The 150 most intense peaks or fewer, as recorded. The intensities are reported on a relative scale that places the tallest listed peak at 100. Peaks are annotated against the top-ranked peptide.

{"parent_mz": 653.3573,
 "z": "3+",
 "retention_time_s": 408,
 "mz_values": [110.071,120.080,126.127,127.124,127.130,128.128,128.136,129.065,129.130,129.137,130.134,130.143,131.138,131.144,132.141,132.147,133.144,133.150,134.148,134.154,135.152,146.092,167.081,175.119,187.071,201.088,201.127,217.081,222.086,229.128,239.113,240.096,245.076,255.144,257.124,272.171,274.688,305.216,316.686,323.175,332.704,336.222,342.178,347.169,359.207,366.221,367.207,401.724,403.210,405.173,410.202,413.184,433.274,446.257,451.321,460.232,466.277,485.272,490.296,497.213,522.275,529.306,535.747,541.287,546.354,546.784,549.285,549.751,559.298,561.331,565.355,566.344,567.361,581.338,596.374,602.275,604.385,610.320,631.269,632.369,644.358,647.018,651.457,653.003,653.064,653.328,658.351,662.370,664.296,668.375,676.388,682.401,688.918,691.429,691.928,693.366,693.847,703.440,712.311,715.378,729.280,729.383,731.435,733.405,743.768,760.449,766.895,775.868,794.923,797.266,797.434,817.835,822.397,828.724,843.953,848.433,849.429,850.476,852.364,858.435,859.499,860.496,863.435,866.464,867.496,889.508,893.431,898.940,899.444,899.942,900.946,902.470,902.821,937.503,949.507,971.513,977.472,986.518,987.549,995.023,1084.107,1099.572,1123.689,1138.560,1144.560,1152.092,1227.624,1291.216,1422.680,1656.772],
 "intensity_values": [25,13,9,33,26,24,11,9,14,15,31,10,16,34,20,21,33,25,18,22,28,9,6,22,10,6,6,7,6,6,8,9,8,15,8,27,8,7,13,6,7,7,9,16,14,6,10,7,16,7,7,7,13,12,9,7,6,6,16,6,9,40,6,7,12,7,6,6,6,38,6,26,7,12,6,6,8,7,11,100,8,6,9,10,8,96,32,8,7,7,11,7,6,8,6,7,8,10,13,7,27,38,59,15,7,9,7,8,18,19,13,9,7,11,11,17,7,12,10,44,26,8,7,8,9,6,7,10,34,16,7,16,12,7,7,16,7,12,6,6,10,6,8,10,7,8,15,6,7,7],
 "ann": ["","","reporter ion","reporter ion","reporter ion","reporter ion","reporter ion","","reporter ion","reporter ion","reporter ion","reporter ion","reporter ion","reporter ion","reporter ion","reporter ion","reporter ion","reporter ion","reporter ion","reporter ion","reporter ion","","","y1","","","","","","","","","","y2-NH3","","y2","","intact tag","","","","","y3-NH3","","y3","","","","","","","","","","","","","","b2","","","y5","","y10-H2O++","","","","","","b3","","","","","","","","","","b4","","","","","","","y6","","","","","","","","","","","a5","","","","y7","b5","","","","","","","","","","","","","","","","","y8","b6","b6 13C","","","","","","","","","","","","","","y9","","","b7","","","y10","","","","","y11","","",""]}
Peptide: [+304.2071]-GQAAVQQLQ[+0.9840]AEGLSPR [almost certain]
Modifications: a TMTpro tag on the N-terminus and deamidation on Q9; Chemical formula: C77[13C]7H141N23[15N]2O28; Calculated mass: 1957.0553 Da; Mass error: -2.7 ppm; Share of listed intensity explained: 46%; Cleavages seen: 13 of 15; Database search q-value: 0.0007; Observed mass: 1957.050 Da; Order not fixed by the main ion series: G1-Q2, G12-L13

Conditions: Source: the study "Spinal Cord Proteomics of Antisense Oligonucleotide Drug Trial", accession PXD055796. Sample from Homo sapiens. Experimental condition: run type: fraction series; material: spinal cord tissue; extract: high-pH reversed-phase peptide fraction; fraction: 55. Cleavage enzyme: trypsin. The measurements used Orbitrap Astral as the mass spectrometer and HCD for fragmentation.